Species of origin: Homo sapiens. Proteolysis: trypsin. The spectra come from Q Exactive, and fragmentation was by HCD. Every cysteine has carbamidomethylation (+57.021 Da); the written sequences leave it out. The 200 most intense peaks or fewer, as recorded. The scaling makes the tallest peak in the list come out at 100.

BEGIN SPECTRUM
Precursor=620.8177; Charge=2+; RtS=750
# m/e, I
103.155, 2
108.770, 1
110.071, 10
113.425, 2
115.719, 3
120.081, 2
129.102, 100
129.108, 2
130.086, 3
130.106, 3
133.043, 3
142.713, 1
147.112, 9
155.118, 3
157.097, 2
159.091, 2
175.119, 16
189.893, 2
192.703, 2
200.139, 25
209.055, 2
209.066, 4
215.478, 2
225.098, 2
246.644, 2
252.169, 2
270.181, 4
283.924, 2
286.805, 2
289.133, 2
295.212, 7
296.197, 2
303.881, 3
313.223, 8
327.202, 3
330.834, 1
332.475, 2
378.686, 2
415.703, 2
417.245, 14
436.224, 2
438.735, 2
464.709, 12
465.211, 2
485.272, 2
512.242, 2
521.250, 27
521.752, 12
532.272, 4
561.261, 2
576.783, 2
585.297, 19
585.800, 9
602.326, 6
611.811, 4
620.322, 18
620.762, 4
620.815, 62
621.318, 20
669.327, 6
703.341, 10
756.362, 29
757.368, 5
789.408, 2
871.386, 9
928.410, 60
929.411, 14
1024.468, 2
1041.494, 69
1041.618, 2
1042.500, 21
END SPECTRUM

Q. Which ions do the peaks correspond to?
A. y1 (175.12) | y3 (417.25) | y4 (532.27) | y5 (669.33) | y6 (756.36) | y6²⁺ (378.69) | y7 (871.39) | y8 (928.41) | y8²⁺ (464.71) | y9 (1041.49) | y9²⁺ (521.25) | y10²⁺ (585.30) | b2 (200.14) | b3 (313.22) | b5 (485.27) | y9-NH3 (1024.47) | y9-H2O²⁺ (512.24) | y10-NH3²⁺ (576.78) | b3-H2O (295.21) | b3-NH3 (296.20) | prec-H2O²⁺ (611.81) | prec²⁺ (620.82) | internal SH (225.10) | immonium H (110.07) | y8²⁺ iso1 (465.21) | y9²⁺ iso1 (521.75) | y10²⁺ iso1 (585.80) | prec²⁺ iso1 (621.32) | y6 iso1 (757.37) | y8 iso1 (929.41) | y9 iso1 (1042.50)

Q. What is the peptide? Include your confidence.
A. AKLGDSHDLQ[+0.9840]R
Match confidence: confident, 98%

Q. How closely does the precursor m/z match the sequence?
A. The expected m/z is 620.8177, making the error +0.1 ppm.

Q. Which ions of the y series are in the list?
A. y1, y3, y4, y5, y6, y7, y8, y9 and y10.